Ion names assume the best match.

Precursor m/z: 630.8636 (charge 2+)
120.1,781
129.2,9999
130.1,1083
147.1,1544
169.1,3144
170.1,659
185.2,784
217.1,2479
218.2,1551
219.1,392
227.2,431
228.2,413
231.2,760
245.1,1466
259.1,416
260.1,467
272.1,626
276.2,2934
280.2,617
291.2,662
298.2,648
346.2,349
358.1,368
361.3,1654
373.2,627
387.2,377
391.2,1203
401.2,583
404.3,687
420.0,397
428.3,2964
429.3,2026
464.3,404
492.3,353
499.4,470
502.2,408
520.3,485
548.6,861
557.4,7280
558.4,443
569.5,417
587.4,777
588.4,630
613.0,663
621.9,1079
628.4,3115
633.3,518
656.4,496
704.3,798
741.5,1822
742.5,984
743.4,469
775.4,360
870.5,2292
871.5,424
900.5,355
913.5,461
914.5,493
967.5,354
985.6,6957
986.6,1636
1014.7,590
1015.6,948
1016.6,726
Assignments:
  147.1 y1
  260.1 y2
  361.3 y3
  557.4 y5
  628.4 y6
  741.5 y7
  870.5 y8
  985.6 y9
  276.2 b2
  391.2 b3
  520.3 b4
  633.3 b5
  704.3 b6
  900.5 b8
  129.2 y1-H2O
  967.5 y9-H2O
  259.1 b2-NH3
  373.2 b3-H2O
  502.2 b4-H2O
  492.3 a4
  621.9 parent-H2O^2+
  558.4 y5 13C
  742.5 y7 13C
  871.5 y8 13C
  986.6 y9 13C
Assignment: FKDEIAPVTIK
Est. probability: 0.99
Mods: none
Elemental formula: C59H97N13O17
Precursor mass error: +0.1 ppm
Intensity explained: 59%

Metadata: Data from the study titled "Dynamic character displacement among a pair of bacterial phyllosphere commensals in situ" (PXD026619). Organisms in this study: Rhizobium sp. Leaf68 and Sphingomonas sp. Leaf257. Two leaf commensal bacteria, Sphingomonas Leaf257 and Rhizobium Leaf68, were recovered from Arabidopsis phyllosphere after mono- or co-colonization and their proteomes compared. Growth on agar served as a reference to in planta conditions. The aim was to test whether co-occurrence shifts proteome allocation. Proteolysis: trypsin. Fragment spectra were generated by HCD and measured on Orbitrap Fusion. Low-resolution MS/MS; allow 0.5 m/z on fragment masses.